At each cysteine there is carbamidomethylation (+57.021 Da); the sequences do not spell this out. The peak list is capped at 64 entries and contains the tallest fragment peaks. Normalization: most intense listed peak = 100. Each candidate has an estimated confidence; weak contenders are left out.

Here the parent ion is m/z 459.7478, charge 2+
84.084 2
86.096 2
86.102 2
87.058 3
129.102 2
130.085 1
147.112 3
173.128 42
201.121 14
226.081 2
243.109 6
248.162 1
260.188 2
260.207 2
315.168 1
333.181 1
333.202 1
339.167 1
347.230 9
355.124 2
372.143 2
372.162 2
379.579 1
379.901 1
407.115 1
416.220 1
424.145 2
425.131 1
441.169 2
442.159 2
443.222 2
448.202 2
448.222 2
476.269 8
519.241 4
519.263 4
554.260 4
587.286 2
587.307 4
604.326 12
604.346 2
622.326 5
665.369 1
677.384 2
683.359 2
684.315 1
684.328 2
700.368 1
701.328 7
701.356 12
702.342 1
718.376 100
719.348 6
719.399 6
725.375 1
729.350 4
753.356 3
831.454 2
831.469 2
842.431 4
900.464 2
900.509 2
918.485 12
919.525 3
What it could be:
* SLNQESLK, 99%
Modified residues: none | Formula: C38H67N11O15 | Monoisotopic mass: 917.4818 Da | Error: -0.8 ppm | Share of listed intensity explained: 69% | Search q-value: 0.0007 | From protein: Chemotaxis regulatory protein ChePep (chePep, O25089) | Species: Helicobacter pylori | Measured neutral mass: 917.481 Da | Order not fixed by the main ion series: S6-L7
Matched peaks:
147.11,y1
347.23,y3
476.27,y4
604.33,y5
718.38,y6
831.45,y7
201.12,b2
315.17,b3
443.22,b4
129.10,y1-H2O
130.09,y1-NH3
587.31,y5-NH3
700.37,y6-H2O
701.36,y6-NH3
554.26,b5-H2O
173.13,a2
918.49,parent
243.11,NQ internal
86.10,Imm-L/I

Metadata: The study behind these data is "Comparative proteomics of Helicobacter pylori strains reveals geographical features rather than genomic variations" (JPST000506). The peptides come from proteins digested with trypsin.